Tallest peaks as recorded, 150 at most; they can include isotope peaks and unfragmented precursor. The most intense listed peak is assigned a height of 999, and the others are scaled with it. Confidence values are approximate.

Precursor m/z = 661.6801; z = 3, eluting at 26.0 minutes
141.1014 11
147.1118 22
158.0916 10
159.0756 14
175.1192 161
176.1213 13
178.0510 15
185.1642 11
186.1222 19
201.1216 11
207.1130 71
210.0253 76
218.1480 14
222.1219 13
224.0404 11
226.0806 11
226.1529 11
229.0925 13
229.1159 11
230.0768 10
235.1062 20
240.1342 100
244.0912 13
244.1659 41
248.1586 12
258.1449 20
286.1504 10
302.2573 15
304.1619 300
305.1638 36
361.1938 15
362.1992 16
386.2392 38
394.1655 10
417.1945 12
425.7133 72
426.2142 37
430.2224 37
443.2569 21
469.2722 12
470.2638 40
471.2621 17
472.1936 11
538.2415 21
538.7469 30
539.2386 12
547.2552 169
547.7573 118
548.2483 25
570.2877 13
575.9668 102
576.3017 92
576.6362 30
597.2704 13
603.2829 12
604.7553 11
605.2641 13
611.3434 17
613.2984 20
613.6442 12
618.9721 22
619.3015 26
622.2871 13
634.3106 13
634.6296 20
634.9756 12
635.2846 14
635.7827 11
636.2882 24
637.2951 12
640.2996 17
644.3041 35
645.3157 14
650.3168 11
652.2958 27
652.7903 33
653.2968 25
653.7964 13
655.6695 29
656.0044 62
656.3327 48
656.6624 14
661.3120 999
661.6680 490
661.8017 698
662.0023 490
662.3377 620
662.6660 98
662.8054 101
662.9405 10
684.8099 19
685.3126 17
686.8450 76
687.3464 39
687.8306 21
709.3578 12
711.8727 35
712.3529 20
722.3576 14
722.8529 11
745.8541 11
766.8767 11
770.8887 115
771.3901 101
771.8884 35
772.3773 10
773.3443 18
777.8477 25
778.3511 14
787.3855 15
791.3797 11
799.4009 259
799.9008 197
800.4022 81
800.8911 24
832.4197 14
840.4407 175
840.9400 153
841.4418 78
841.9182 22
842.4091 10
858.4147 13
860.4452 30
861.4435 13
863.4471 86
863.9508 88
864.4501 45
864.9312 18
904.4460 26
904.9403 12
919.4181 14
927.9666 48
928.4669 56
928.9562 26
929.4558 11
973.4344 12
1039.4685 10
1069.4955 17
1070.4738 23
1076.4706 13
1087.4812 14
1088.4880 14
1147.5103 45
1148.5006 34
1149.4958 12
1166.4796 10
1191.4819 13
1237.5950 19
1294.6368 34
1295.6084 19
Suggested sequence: KEKGPAPSLSEAGGRVDER (very strong, 99%)
Modifications: none
Theoretical neutral mass: 1982.0181 Da
Precursor mass error: +0.2 ppm
Backbone bonds with an ion: 9 of 18
Source protein: Charged multivesicular body protein 5 (Esi_0090_0068, D8LTZ1)
Species: Ectocarpus siliculosus
Neutral mass: 1982.018 Da
Peak labels:
158.09	y1-NH3
175.12	y1
176.12	y1 iso1
186.12	internal KG
201.12	internal SL
240.13	b2-H2O
258.14	b2
286.15	y2-H2O
304.16	y2
305.16	y2 iso1
386.24	b3
417.19	internal SLSE
430.22	y8^2
443.26	b4
575.97	y17^3
576.30	y17^3 iso1
576.64	y17^3 iso2
655.67	p-H2O^3
656.00	p-NH3^3
656.33	p-NH3^3 iso1
656.66	p-NH3^3 iso2
686.85	y13^2
687.35	y13^2 iso1
722.36	y14^2
722.85	y14^2 iso1
770.89	y15^2
771.39	y15^2 iso1
771.89	y15^2 iso2
799.40	y16^2
799.90	y16^2 iso1
800.40	y16^2 iso2
840.44	b17^2
840.94	b17^2 iso1
841.44	b17^2 iso2
842.41	y8-NH3
863.45	y17^2
863.95	y17^2 iso1
864.45	y17^2 iso2
927.97	y18^2
928.47	y18^2 iso1

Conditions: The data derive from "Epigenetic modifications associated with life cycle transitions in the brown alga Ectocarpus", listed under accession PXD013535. The sample analysed here came from Ectocarpus siliculosus. Sample conditions: strain: Ec32; material: histones from isolated nuclei; extract: acid-extracted histones, SDS-PAGE gel band, protease digest. Proteolysis: trypsin. Setup: Q Exactive HF-X, HCD.